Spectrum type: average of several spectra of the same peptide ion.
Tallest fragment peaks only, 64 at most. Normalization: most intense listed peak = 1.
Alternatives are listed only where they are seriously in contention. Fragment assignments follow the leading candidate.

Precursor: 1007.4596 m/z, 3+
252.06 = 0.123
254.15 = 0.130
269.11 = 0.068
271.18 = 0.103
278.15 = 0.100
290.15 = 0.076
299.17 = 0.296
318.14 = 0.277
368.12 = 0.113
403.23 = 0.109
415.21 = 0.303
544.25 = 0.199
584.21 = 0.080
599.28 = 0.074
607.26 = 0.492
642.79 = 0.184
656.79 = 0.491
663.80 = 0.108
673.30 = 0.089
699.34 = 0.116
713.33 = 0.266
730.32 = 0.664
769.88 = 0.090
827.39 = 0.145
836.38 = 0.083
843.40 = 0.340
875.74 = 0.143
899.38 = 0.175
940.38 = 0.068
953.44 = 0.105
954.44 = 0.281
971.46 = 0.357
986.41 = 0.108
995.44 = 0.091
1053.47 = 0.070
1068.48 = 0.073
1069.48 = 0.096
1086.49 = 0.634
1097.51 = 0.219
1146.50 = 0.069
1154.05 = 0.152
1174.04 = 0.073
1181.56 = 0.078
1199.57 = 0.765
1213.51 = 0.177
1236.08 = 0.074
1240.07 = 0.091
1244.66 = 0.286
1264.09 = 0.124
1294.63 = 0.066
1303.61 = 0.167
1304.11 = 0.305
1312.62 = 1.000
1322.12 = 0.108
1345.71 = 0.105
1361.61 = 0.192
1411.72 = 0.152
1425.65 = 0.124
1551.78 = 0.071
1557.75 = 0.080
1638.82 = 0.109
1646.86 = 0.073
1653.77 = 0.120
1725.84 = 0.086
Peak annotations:
  278.15 y2
  415.21 y3
  544.25 y4
  673.30 y5
  730.32 y6
  843.40 y7
  971.46 y8
  1086.49 y9
  1199.57 y10
  1411.72 y12
  1361.61 y24++
  299.17 b3
  642.79 b12++
  953.44 y8-H2O
  954.44 y8-NH3
  1068.48 y9-H2O
  1181.56 y10-H2O
  1551.78 y14-H2O
  1638.82 y15-H3PO4
  1725.84 y16-H3PO4
  1097.51 y20-H3PO4++
  1154.05 y21-H3PO4++
  1264.09 y23-H3PO4++
  271.18 a3
  269.11 int. HM
  318.14 int. PGY
  1069.48 y9-H2O 13C
Proposed peptide: ANLPGYLGNC[Carbamidomethyl]HSS[Phospho]GTVILDQLGEEHMK (50%); alternatively ANLPGYLGNC[Carbamidomethyl]HSSGT[Phospho]VILDQLGEEHMK (40%); alternatively ANLPGYLGNC[Carbamidomethyl]HS[Phospho]SGTVILDQLGEEHMK (10%)
The fragments leave the site open.
Protein match: Phosphopentomutase (deoB, P0A6K6)
Location: 136-162
Protein's organism: Escherichia coli

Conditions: The sample was sourced from Escherichia coli. Method used for fragmentation: HCD.